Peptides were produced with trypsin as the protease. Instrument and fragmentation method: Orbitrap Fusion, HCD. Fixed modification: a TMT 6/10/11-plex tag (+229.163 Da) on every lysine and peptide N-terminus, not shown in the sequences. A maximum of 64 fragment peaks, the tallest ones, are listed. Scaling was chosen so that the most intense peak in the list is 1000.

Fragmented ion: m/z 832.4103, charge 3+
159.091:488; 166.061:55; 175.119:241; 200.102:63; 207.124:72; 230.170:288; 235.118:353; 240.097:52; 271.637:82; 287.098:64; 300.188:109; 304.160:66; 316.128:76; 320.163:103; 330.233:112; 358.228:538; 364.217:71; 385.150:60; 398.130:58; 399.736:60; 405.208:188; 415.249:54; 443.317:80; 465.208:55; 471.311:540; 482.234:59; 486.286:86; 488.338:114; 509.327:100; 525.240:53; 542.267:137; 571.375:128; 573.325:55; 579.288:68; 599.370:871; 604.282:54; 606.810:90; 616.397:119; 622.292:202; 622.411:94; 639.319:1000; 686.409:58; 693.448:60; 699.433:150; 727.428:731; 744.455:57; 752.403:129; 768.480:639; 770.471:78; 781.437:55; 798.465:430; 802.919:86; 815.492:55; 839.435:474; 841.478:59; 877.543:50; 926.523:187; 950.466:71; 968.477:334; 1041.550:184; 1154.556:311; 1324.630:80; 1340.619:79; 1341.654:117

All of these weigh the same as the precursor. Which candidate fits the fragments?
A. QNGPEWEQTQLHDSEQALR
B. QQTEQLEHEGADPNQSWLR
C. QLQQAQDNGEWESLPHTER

C: QLQQAQDNGEWESLPHTER. Matches (b and y ions) = 2 for A, 3 for B and 20 for C.

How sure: very high
Annotation:
159.091,immonium W
175.119,y1
200.102,internal-QA
207.124,internal-PH-CO
230.170,cleaved tag
235.118,internal-PH
271.637,y4(2+)
287.098,internal-DNG
304.160,y2
316.128,internal-EW
320.163,y5(2+)
330.233,a1
358.228,b1
405.208,y3
443.317,a2
465.208,internal-PHTE
471.311,b2
525.240,y4-NH3
542.267,y4
571.375,a3
599.370,b3
622.292,y5-NH3
639.319,y5
699.433,a4
727.428,b4
752.403,y6
770.471,a5
781.437,b5-NH3
798.465,b5
839.435,y7
926.523,b6
950.466,y8-H2O
968.477,y8
1041.550,b7
1154.556,y9
1324.630,b10-NH3
1340.619,y11
1341.654,b10